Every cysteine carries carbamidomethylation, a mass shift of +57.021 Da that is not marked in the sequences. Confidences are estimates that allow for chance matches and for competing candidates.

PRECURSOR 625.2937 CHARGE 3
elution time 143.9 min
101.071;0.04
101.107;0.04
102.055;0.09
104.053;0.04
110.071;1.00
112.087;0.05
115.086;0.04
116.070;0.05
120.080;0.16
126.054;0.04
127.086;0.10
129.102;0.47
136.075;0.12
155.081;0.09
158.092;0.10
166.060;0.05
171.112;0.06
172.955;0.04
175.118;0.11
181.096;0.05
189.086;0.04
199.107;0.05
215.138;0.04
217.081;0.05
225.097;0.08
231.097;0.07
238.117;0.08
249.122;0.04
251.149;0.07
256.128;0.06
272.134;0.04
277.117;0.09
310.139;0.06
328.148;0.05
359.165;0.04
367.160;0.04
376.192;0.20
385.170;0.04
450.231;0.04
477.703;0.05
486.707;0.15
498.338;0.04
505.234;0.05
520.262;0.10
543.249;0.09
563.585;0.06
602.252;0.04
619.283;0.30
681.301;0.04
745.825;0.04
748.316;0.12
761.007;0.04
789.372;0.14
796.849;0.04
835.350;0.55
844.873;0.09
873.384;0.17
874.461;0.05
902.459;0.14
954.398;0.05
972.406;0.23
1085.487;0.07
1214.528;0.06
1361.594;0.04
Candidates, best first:
- KGPTEFEIHSENESGGR (prob. 99%)
Monoisotopic mass: 1872.8602 Da | Precursor error: -0.5 ppm | Protein's organism: Brugia malayi | Order not fixed by the main ion series: P3-T4, S14-G16
Assignments: 175.118 (y1); 376.192 (y4); 505.234 (y5); 619.283 (y6); 310.139 (y6++); 748.316 (y7); 835.350 (y8); 972.406 (y9); 486.707 (y9++); 1085.487 (y10); 543.249 (y10++); 1214.528 (y11); 1361.594 (y12); 681.301 (y12++); 745.825 (y13++); 844.873 (y15++); 563.585 (y15+++); 873.384 (y16++); 789.372 (b7); 902.459 (b8); 520.262 (b9++); 158.092 (y1-NH3); 272.134 (y3-NH3); 359.165 (y4-NH3); 602.252 (y6-NH3); 954.398 (y9-H2O); 477.703 (y9-H2O++); 101.107 (a1); 874.461 (a8); 127.086 (internal GP-CO); 155.081 (internal GP); 171.112 (internal PT-CO); 181.096 (internal PT-H2O); 189.086 (internal SE-CO); 199.107 (internal PT); 217.081 (internal SE); 225.097 (internal HS); 231.097 (internal TE); 238.117 (internal GPT-H2O); 249.122 (internal EF-CO); 251.149 (internal IH); 256.128 (internal GPT); 277.117 (internal EF); 328.148 (internal PTE); 385.170 (internal GPTE); 102.055 (Imm-E); 110.071 (Imm-H); 112.087 (Imm-R-NH3); 120.080 (Imm-F)

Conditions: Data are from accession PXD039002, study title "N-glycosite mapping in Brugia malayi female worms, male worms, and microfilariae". Sampled organism(s): Brugia malayi. The study maps N-linked glycosylation sites across the proteome of the filarial parasite Brugia malayi at three host stages: adult female worms, adult male worms and microfilariae. Tryptic peptides were deglycosylated with PNGase F in 18O water, either without enrichment (total) or after Fbs1-GYR enrichment of N-glycopeptides. Each stage sample was a pooled lysate analysed in technical triplicate. The sample: material: whole worms; time: adult male; treatment: PNGase F deglycosylation in 18O water; extract: total tryptic peptides (no enrichment). enzyme=trypsin. The peptides were measured on Q Exactive.